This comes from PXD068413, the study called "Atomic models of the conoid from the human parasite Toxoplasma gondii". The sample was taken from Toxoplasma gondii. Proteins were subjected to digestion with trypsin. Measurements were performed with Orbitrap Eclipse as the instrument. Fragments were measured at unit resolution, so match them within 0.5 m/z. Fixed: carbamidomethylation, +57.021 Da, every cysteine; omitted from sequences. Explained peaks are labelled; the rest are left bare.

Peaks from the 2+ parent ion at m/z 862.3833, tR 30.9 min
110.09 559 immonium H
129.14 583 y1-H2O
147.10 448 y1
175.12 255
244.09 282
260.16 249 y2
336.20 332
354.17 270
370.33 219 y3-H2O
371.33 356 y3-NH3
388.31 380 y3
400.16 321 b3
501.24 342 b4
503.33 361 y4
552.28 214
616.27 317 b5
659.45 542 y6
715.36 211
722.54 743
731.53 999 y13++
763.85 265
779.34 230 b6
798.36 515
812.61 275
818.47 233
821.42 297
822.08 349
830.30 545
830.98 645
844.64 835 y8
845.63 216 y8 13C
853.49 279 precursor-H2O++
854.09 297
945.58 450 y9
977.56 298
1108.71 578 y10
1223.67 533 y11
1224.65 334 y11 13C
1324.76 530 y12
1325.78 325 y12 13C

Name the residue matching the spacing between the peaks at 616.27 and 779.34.
The gap amounts to 163.07; the matching residue is tyrosine (Y) at residue mass 163.06.

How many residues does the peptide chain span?
Residue count: 15.

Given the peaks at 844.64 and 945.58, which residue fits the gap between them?
That is a gap of 100.94, so it matches threonine (T) (residue mass 101.05).

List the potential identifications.
DM[Oxidation]HTDYTGQGVDQLK [99%]

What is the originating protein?
Bifunctional dihydrofolate reductase-thymidylate synthase (Q07422), residues 442 to 456.

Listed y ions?
y1, y2, y3, y4, y6, y8, y9, y10, y11, y12 and y13.

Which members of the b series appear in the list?
b3, b4, b5 and b6.

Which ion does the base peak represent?
That's y13++ at m/z 731.53, in other words the last 13 residues (HTDYTGQGVDQLK), charge 2+.